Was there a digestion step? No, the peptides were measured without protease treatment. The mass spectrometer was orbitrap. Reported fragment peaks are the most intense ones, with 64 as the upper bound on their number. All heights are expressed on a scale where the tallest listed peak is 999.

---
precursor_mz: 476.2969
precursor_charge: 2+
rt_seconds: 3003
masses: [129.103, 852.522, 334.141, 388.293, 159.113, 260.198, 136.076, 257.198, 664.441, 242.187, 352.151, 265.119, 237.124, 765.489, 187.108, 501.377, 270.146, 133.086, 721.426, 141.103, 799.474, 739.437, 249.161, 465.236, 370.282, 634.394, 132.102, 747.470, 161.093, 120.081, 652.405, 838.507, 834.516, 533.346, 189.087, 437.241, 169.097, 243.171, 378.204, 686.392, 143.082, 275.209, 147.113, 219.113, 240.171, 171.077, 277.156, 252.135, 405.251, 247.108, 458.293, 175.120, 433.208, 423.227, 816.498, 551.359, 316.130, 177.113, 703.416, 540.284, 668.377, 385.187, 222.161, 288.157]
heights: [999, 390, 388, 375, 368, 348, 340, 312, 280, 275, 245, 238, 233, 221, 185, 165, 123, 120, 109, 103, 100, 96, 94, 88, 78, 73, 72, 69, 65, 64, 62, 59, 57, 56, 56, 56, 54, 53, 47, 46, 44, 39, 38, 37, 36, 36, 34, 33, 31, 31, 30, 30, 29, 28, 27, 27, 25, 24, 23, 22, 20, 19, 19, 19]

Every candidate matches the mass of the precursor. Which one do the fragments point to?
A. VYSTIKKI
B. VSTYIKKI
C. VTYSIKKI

Answer: B

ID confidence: almost certain
Interpreted peaks:
132.102: y1
136.076: Y immonium
159.113: a2
161.093: int. ST-CO
169.097: b2-H2O
171.077: int. ST-H2O
187.108: b2
189.087: int. ST
237.124: int. TY-CO
242.187: y2-H2O
243.171: y2-NH3
247.108: int. TY-H2O
249.161: int. YI-CO
257.198: int. KK
260.198: y2
265.119: int. TY
270.146: b3-H2O
277.156: int. YI
288.157: b3
334.141: int. STY-H2O
352.151: int. STY
370.282: y3-H2O
378.204: int. TYI
388.293: y3
405.251: int. YIK
433.208: b4-H2O
465.236: int. STYI
501.377: y4
533.346: int. YIKK
664.441: y5
765.489: y6
834.516: y7-H2O
852.522: y7